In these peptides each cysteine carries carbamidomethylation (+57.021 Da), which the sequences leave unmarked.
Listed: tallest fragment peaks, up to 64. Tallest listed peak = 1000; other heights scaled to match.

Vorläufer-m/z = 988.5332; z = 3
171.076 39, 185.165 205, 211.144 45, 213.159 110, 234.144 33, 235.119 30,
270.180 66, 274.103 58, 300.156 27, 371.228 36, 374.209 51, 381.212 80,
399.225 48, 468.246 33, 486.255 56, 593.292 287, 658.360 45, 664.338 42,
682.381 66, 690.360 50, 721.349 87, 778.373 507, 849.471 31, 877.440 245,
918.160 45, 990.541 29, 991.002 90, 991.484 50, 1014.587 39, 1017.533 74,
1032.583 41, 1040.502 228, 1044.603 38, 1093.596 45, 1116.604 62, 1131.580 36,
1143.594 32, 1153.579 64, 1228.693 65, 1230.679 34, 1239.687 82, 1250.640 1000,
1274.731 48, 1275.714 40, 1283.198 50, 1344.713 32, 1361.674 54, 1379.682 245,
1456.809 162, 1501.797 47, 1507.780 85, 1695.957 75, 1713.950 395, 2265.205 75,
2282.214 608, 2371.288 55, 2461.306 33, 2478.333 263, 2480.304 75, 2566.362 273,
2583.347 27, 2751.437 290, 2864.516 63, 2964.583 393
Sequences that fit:
  VLGESPVPHTVLNLKEPLYVGGAPDFSK (prob. 99%)
Chemical formula: C137H215N33O40
Precursor error: -0.9 ppm
Matched intensity: 80%
Bonds covered: 19 of 27
From protein: Isoform 6 of Agrin (AGRN, O00468-6)
Protein positions: 1746-1773
Precursor neutral mass: 2962.578 Da
Ions assigned: 185.165 a2+ | 211.144 internal PL | 213.159 b2+ | 234.144 y2+ | 235.119 internal PH | 270.180 b3+ | 274.103 internal GES | 300.156 internal LGE | 371.228 a4+ | 374.209 internal PLY | 381.212 y3+ | 399.225 b4+ | 468.246 b5-H2O+ | 486.255 b5+ | 593.292 y5+ | 682.381 b7+ | 721.349 y7+ | 778.373 y8+ | 877.440 y9+ | 1017.533 b10+ | 1040.502 y10+ | 1116.604 b11+ | 1153.579 y11+ | 1250.640 y12+ | 1283.198 y24++ | 1361.674 y13-H2O+ | 1379.682 y13+ | 1456.809 b14+ | 1507.780 y14+ | 1713.950 b16+ | 2265.205 y21-NH3+ | 2282.214 y21+ | 2371.288 b23+ | 2461.306 y23-NH3+ | 2478.333 y23+ | 2566.362 b25-NH3+ | 2751.437 y26+ | 2864.516 y27+

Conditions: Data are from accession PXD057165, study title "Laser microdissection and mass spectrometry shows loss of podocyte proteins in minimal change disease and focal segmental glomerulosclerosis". Sample from Homo sapiens. Sample details: material: kidney glomeruli (laser-microdissected, FFPE biopsy); clinical group: minimal change disease. The sample was digested using trypsin. Data acquired on Q Exactive.